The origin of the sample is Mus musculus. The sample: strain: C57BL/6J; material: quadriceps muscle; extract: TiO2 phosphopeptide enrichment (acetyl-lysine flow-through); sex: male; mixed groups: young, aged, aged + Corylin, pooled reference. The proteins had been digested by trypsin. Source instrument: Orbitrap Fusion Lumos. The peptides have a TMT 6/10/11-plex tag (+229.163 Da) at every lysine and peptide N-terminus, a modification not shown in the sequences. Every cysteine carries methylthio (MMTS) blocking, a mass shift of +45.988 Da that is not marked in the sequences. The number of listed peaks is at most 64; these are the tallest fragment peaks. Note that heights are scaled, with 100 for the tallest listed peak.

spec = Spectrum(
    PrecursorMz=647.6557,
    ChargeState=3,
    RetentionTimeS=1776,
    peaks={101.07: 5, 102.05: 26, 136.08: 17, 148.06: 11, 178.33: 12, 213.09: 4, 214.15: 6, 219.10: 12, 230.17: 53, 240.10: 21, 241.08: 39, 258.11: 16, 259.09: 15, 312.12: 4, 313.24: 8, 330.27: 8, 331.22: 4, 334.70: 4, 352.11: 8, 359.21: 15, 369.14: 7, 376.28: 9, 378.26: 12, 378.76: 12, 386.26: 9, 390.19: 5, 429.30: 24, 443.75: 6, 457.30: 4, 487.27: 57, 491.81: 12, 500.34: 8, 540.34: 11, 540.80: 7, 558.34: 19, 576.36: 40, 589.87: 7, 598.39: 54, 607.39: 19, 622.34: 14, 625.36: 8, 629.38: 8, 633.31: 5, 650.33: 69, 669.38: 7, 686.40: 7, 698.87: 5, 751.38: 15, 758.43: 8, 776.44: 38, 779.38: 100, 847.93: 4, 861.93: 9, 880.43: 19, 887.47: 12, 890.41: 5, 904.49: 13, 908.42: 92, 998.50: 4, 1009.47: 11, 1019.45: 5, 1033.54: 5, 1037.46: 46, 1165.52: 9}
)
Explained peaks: 148.06 (y1), 219.10 (y2), 576.36 (y3), 776.44 (y5), 904.49 (y6), 1033.54 (y7), 359.21 (b1), 487.27 (b2), 650.33 (b3), 779.38 (b4), 908.42 (b5), 1037.46 (b6), 1165.52 (b7), 861.93 (b10^2), 558.34 (y3-H2O), 629.38 (y4-H2O), 758.43 (y5-H2O), 887.47 (y6-NH3), 443.75 (y6-H2O^2), 633.31 (b3-NH3), 890.41 (b5-H2O), 1019.45 (b6-H2O), 331.22 (a1), 622.34 (a3), 751.38 (a4), 880.43 (a5), 1009.47 (a6), 240.10 (int(EQ-H2O)), 241.08 (int(EE-H2O)), 258.11 (int(EQ)), 259.09 (int(EE)), 429.30 (int(AK)), 500.34 (int(AKA)), 686.40 (int(QEAK)), 101.07 (imm(Q)), 102.05 (imm(E)), 136.08 (imm(Y)), 230.17 (cleaved tag)
Best candidate: EQYEEEQEAKAE
P(correct): 99%
Alternative assignments: none
Elemental formula: C77[13C]8H131N17[15N]2O32
Calculated monoisotopic mass: 1939.9417 Da
Precursor error: +1.9 ppm
Precursor neutral mass: 1939.945 Da
Specificity: one end was not made by the enzyme
Order not shown by the fragments: E8-A9